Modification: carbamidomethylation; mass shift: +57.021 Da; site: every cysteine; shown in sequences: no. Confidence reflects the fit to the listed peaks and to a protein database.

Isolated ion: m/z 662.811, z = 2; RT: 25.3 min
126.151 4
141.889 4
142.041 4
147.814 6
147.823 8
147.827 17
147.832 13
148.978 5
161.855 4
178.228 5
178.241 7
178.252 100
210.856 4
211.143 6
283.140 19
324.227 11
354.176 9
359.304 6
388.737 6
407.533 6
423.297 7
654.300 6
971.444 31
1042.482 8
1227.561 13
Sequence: PNAGLIM(ox)NYCR [0.50]
Marked peaks: y8 = 1042.48, y10 = 1227.56, b3 = 283.14, parent-NH3++ = 654.30

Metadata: Sample source (organism): Homo sapiens. enzyme=trypsin. The spectra come from Orbitrap Fusion Lumos, and fragmentation was by HCD.